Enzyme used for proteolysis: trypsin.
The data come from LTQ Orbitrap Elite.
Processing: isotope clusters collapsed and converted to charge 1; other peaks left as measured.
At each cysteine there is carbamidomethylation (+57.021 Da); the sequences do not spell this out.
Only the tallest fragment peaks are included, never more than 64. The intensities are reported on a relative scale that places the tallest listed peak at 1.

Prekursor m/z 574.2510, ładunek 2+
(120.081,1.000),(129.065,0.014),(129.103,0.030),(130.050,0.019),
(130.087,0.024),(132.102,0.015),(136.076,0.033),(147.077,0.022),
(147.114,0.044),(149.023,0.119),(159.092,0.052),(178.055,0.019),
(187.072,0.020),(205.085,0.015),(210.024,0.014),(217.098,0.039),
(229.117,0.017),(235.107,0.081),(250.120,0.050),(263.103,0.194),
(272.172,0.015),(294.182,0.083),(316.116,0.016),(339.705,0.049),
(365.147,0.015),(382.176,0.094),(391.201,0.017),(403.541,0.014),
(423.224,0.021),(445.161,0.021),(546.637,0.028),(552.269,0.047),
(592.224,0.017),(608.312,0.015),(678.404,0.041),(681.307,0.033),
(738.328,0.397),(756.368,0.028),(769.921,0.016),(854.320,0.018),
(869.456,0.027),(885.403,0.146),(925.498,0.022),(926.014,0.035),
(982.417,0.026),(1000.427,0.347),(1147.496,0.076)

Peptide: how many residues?
9 residues in total.

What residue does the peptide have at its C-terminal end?
K (lysine).

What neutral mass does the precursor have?
1146.487 Da, found by subtracting 1.00728 from the m/z and multiplying the difference by 2.

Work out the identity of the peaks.
147.114 y1 +K | 294.182 y2 +F | 423.224 y3 +E | 552.269 y4 +E | 681.307 y5 +E | 738.328 y6 +G | 885.403 y7 +F | 1000.427 y8 +N[+0.9840] | 263.103 b2 +FN[+0.9840] | 854.320 b7 | 129.103 y1-H2O | 130.087 y1-NH3 | 982.417 y8-H2O | 235.107 a2 | 382.176 a3 | 1147.496 p | 187.072 int GE | 316.116 int GEE | 120.081 immonium F

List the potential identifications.
FN[+0.9840]FGEEEFK, probability 99%

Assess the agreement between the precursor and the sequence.
The deviation from the calculated m/z of 574.2508 is +0.4 ppm.